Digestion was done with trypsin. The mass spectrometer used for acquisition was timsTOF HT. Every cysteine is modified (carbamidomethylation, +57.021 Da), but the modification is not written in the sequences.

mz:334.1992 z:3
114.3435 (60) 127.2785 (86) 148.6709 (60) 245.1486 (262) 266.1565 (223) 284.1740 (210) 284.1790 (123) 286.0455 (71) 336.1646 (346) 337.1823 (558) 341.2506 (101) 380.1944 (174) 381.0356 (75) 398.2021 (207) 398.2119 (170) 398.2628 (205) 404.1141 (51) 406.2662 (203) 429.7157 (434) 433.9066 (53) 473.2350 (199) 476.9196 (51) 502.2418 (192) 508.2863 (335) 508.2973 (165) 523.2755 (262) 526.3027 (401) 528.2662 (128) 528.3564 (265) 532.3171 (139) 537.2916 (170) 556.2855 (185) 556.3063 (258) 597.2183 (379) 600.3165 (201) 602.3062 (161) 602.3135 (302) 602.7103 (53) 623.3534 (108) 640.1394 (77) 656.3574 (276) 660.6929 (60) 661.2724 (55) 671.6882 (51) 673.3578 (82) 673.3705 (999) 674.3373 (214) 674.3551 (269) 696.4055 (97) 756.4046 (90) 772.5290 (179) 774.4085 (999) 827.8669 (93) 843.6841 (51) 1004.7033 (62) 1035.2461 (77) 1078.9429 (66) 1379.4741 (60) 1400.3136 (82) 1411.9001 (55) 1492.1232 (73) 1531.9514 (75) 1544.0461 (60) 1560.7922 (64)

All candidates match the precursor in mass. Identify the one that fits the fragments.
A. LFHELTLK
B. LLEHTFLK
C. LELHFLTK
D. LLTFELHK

Which one? D, LLTFELHK.

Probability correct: 98%
Fragment annotation:
* 284.1740 = y2
* 337.1823 = y5(2+)
* 380.1944 = ELH internal
* 508.2863 = y4-H2O
* 526.3027 = y4
* 673.3705 = y5
* 756.4046 = y6-H2O
* 774.4085 = y6